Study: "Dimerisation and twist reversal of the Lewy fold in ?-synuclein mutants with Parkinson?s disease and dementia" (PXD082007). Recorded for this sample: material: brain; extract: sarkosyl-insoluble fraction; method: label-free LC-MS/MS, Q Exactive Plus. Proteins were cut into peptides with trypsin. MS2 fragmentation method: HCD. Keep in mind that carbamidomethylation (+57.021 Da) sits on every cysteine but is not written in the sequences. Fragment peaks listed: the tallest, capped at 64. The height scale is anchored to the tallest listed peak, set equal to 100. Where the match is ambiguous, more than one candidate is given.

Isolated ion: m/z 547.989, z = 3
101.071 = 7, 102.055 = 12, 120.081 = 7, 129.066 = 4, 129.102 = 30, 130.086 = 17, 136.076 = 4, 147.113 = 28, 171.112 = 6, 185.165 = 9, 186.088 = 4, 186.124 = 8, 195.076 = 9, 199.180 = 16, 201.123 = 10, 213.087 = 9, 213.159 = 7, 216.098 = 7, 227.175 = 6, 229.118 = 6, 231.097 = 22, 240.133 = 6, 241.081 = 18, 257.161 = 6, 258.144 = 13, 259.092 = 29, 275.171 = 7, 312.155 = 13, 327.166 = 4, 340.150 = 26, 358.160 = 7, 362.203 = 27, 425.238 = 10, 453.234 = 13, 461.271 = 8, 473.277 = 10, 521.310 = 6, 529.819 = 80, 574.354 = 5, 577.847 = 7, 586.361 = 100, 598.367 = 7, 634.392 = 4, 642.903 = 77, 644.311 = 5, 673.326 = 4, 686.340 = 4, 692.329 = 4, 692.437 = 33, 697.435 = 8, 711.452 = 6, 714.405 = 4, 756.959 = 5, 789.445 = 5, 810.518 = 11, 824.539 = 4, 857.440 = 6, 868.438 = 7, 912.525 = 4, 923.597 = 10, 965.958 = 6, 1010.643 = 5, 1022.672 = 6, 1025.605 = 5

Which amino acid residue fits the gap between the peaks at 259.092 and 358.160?
They sit 99.068 apart, and that matches valine (V) (residue mass 99.068).

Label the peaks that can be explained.
147.113 y1, 275.171 y2, 362.203 y3, 461.271 y4, 574.354 y5, 789.445 y7, 473.277 y8++, 529.819 y9++, 586.361 y10++, 642.903 y11++, 692.437 y12++, 756.959 y13++, 259.092 b2, 358.160 b3, 129.102 y1-H2O, 130.086 y1-NH3, 257.161 y2-H2O, 258.144 y2-NH3, 521.310 y9-NH3++, 577.847 y10-NH3++, 634.392 y11-NH3++, 241.081 b2-H2O, 340.150 b3-H2O, 453.234 b4-H2O, 102.055 a1, 231.097 a2, 185.165 int(VL-CO), 199.180 int(LI-CO), 201.123 int(EV-CO), 213.159 int(VL), 216.098 int(SQ), 227.175 int(LI), 229.118 int(EV), 101.071 immonium Q

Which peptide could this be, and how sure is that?
EEVLILRSQLVSQK
Match probability: 99%

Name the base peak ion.
The ion observed at m/z 586.361 is y10++. It represents the last 10 residues (ILRSQLVSQK), charge 2+.